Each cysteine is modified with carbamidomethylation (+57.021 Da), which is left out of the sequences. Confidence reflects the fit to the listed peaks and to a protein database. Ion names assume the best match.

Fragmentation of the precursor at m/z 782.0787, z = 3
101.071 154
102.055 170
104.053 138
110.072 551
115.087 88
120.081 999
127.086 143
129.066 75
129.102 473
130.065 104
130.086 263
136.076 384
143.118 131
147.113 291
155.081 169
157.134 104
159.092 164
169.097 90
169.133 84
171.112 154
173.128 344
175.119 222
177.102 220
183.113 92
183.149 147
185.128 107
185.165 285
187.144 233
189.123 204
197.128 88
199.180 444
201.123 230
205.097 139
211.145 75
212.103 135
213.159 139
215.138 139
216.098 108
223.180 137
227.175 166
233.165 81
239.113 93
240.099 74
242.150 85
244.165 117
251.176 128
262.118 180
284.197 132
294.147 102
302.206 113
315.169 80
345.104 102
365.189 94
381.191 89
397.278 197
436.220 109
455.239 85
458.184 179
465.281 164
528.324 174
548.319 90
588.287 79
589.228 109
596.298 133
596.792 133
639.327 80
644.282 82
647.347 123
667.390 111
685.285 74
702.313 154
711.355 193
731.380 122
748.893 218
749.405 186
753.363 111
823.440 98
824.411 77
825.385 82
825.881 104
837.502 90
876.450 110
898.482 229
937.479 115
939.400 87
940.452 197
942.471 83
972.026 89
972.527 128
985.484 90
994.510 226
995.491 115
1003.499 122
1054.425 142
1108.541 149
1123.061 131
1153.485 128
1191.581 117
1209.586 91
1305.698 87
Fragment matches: 147.11 y1, 294.15 y2, 365.19 y3, 436.22 y4, 711.36 y7, 940.45 y9, 1123.06 y22^2, 213.16 b2, 667.39 b6, 837.50 b8, 1305.70 b13, 129.10 y1-H2O, 130.09 y1-NH3, 647.35 y7-CH4SO, 876.45 y9-CH4SO, 185.17 a2, 284.20 int ILG, 455.24 int IGFH, 101.07 imm Q, 102.06 imm E, 104.05 imm M, 110.07 imm H, 120.08 imm F
Best hit: VIGFHILGPNAGEVTQGFAAAM[+15.9949]K
Certainty: 99%
Alternative assignments: n/a
Modifications: oxidation on M22; Calculated monoisotopic mass: 2343.2045 Da; Share of listed intensity explained: 32%; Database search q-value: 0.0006; From protein: Thioredoxin reductase 3 (TXNRD3, Q86VQ6); Position in protein: 579-601; Species: Homo sapiens; Observed mass: 2343.214 Da; Order not fixed by the main ion series: G3-I6, L7-G8, P9-E13, T15-Q16, G17-A19

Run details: organism=Homo sapiens. Sample details: strain: VCaP; material: prostate cancer cell line. For digestion, trypsin was used. The mass spectrometer used was Q Exactive Plus, with HCD as the fragmentation method.